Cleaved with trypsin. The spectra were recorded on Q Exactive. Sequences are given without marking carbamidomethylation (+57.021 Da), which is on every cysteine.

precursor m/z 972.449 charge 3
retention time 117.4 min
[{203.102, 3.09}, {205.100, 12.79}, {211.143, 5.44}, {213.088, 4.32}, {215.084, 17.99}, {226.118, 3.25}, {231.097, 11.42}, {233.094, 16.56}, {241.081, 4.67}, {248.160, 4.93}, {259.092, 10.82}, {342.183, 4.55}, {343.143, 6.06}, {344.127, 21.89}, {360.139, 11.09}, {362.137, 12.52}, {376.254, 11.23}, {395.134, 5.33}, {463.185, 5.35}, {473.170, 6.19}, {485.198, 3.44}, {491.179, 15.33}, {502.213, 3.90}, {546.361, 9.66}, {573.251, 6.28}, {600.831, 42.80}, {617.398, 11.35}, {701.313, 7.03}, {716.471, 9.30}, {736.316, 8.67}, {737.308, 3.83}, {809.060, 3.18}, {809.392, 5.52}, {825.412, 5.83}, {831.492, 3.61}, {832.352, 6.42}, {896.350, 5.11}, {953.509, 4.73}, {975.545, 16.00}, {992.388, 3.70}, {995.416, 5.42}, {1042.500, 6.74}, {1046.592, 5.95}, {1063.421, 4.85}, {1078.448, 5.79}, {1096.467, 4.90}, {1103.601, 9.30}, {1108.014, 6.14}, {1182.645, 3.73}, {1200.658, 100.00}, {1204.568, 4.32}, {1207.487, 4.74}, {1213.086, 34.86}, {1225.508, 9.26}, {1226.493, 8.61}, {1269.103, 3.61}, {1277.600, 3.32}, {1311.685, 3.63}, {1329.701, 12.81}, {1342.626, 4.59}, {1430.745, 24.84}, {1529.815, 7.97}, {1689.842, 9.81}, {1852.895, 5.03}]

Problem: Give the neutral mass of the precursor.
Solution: The neutral mass is 2914.325 Da, from (m/z − 1.00728) × 3.

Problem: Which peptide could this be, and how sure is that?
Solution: MTEEPLMCAYCVTEPGAGSDVAGIKTK (99%)

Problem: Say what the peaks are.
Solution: int. TE-CO at 203.102 | a2 at 205.100 | int. PL at 211.143 | int. TE-H2O at 213.088 | b2-H2O at 215.084 | int. PGA at 226.118 | int. TE at 231.097 | b2 at 233.094 | int. EE-H2O at 241.081 | y2 at 248.160 | int. EE at 259.092 | int. PLM at 342.183 | b3-H2O at 344.127 | int. TEE at 360.139 | b3 at 362.137 | y3 at 376.254 | int. CAY at 395.134 | a4 at 463.185 | b4-H2O at 473.170 | int. PGAGSD at 485.198 | b4 at 491.179 | int. PLMC at 502.213 | y5 at 546.361 | int. PLMCA at 573.251 | y13 2+ at 600.831 | y6 at 617.398 | b6 at 701.313 | y7 at 716.471 | int. PLMCAY at 736.316 | y8 at 831.492 | b7 at 832.352 | y10 at 975.545 | b8 at 992.388 | y20 2+ at 1042.500 | y11 at 1046.592 | b9 at 1063.421 | y12 at 1103.601 | y21 2+ at 1108.014 | y13-H2O at 1182.645 | y13 at 1200.658 | y23-NH3 2+ at 1204.568 | y23 2+ at 1213.086 | b10 at 1226.493 | y24 2+ at 1277.600 | y14-H2O at 1311.685 | y14 at 1329.701 | y15 at 1430.745 | y16 at 1529.815 | y17 at 1689.842 | y18 at 1852.895

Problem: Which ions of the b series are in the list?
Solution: b2, b3, b4, b6, b7, b8, b9 and b10.

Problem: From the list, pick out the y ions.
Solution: y2, y3, y5, y6, y7, y8, y10, y11, y12, y13, y14, y15, y16, y17, y18, y20, y21, y23 and y24.

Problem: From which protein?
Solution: Medium-chain specific acyl-CoA dehydrogenase, mitochondrial (ACADM, P11310, Homo sapiens), residues 149 to 175.